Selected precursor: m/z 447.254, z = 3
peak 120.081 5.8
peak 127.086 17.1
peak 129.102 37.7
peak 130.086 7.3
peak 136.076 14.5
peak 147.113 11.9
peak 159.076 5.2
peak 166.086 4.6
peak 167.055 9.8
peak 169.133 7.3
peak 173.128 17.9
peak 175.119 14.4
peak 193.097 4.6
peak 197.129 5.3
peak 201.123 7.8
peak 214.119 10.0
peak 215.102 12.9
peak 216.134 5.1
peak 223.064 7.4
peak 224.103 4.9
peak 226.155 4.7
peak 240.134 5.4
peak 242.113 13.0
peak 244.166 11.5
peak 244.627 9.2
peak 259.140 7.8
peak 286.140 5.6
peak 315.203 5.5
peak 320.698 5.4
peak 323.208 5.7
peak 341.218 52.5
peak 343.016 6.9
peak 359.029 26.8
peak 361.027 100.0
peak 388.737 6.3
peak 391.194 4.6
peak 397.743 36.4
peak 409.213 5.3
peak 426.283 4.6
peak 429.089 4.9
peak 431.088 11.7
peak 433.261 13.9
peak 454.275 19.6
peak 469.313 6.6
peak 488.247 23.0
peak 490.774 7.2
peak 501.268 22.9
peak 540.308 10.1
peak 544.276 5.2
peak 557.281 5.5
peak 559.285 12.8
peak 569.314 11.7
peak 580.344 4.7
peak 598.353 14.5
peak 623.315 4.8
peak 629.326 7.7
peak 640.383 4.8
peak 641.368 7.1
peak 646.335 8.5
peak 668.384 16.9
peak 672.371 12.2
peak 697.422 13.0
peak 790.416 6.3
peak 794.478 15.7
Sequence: LRNQGVIAPTDR
How sure: high
Formula: C56H98N20O18; Calculated mass: 1338.7368 Da; Explained intensity: 15%; Backbone bonds with an ion: 6 of 11; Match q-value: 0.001; Neutral mass: 1338.740 Da; Order not shown by the fragments: L1-G5, T10-D11
Peaks accounted for:
peak 120.081 5.8 "none"
peak 127.086 17.1 "b2-NH3++"
peak 129.102 37.7 "none"
peak 130.086 7.3 "none"
peak 136.076 14.5 "none"
peak 147.113 11.9 "none"
peak 159.076 5.2 "none"
peak 166.086 4.6 "none"
peak 167.055 9.8 "none"
peak 169.133 7.3 "none"
peak 173.128 17.9 "none"
peak 175.119 14.4 "y1"
peak 193.097 4.6 "none"
peak 197.129 5.3 "none"
peak 201.123 7.8 "none"
peak 214.119 10.0 "none"
peak 215.102 12.9 "none"
peak 216.134 5.1 "none"
peak 223.064 7.4 "none"
peak 224.103 4.9 "none"
peak 226.155 4.7 "none"
peak 240.134 5.4 "none"
peak 242.113 13.0 "none"
peak 244.166 11.5 "none"
peak 244.627 9.2 "y4++"
peak 259.140 7.8 "none"
peak 286.140 5.6 "none"
peak 315.203 5.5 "none"
peak 320.698 5.4 "none"
peak 323.208 5.7 "none"
peak 341.218 52.5 "none"
peak 343.016 6.9 "none"
peak 359.029 26.8 "none"
peak 361.027 100.0 "none"
peak 388.737 6.3 "none"
peak 391.194 4.6 "y3"
peak 397.743 36.4 "none"
peak 409.213 5.3 "none"
peak 426.283 4.6 "none"
peak 429.089 4.9 "none"
peak 431.088 11.7 "none"
peak 433.261 13.9 "none"
peak 454.275 19.6 "none"
peak 469.313 6.6 "none"
peak 488.247 23.0 "y4"
peak 490.774 7.2 "none"
peak 501.268 22.9 "none"
peak 540.308 10.1 "none"
peak 544.276 5.2 "none"
peak 557.281 5.5 "none"
peak 559.285 12.8 "y5"
peak 569.314 11.7 "b5"
peak 580.344 4.7 "none"
peak 598.353 14.5 "none"
peak 623.315 4.8 "none"
peak 629.326 7.7 "none"
peak 640.383 4.8 "none"
peak 641.368 7.1 "none"
peak 646.335 8.5 "none"
peak 668.384 16.9 "b6"
peak 672.371 12.2 "y6"
peak 697.422 13.0 "none"
peak 790.416 6.3 "none"
peak 794.478 15.7 "none"

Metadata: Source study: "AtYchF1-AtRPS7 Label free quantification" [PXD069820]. Taxon: Arabidopsis thaliana. Conditions of this sample: material: whole seedlings; time: 11 days old. The protease used was trypsin. The fragmentation method was HCD, and the measurements were made on Orbitrap Fusion Lumos.